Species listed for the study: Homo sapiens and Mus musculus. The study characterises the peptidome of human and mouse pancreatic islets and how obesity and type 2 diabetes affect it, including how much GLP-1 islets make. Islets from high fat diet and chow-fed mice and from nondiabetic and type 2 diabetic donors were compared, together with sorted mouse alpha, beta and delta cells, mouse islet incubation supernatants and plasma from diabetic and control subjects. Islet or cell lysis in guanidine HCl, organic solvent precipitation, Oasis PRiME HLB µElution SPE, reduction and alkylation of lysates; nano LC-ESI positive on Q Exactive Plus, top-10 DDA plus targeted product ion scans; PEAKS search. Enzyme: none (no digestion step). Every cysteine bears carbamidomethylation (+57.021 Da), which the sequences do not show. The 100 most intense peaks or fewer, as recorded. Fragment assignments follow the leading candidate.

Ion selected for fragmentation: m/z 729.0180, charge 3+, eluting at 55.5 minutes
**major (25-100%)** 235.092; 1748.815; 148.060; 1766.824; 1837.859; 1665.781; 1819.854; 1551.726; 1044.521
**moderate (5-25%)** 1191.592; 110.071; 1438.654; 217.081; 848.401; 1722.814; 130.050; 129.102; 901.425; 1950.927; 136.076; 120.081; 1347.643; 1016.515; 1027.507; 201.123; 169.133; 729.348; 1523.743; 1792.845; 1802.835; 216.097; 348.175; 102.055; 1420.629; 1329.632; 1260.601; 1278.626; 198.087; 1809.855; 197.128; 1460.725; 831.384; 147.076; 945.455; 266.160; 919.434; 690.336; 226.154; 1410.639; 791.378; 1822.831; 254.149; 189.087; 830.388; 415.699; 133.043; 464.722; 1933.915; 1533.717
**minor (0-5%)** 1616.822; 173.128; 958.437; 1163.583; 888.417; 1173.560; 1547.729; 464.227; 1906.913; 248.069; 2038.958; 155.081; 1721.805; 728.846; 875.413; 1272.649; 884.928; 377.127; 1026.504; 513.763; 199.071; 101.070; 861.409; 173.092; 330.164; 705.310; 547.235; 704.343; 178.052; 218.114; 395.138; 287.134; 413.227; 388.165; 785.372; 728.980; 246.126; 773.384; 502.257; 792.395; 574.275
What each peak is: 148.060 = y1 +E; 235.092 = y2 +S; 348.175 = y3 +L; 266.160 = b2 +HK; 413.227 = b3 +F; 690.336 = b5 +YN; 791.378 = b6 +T; 848.401 = b7 +G; 945.455 = b8 +P; 1044.521 = b9 +V; 1191.592 = b10 +F; 1278.626 = b11 +S; 1438.654 = b12 +C; 1551.726 = b13 +L; 1665.781 = b14 +N; 1766.824 = b15 +T; 1837.859 = b16 +A; 919.434 = b16++; 130.050 = y1-H2O; 217.081 = y2-H2O; 330.164 = y3-H2O; 830.388 = b7-H2O; 831.384 = b7-NH3; 415.699 = b7-H2O++; 464.227 = b8-H2O++; 464.722 = b8-NH3++; 1026.504 = b9-H2O; 513.763 = b9-H2O++; 1260.601 = b11-H2O; 1533.717 = b13-H2O; 1748.815 = b15-H2O; 1819.854 = b16-H2O; 1933.915 = b17-NH3; 1016.515 = a9; 1163.583 = a10; 1523.743 = a13; 1809.855 = a16; 155.081 = int. GP; 169.133 = int. PV-CO; 173.092 = int. TA; 173.128 = int. LS-CO; 197.128 = int. PV; 198.087 = int. NT-H2O; 201.123 = int. LS; 216.097 = int. NT; 248.069 = int. SC; 254.149 = int. GPV; 287.134 = int. NTA; 377.127 = int. FSC-H2O; 388.165 = int. CLN; 395.138 = int. FSC; 704.343 = int. PVFSCL; 102.055 = imm E; 110.071 = imm H; 120.081 = imm F; 133.043 = imm C(cam); 136.076 = imm Y
Candidate sequences:
1. HKFYNTGPVFSCLNTALSE | 99%
Precursor error: +0.5 ppm
Explained intensity: 76%
Bonds covered: 16 of 18
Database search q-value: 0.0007
Source protein: Urocortin-3 (Ucn3, Q924A4)
Protein positions: 24-42
Measured neutral mass: 2184.032 Da
Residues the ladder does not order: H1-K2, Y4-N5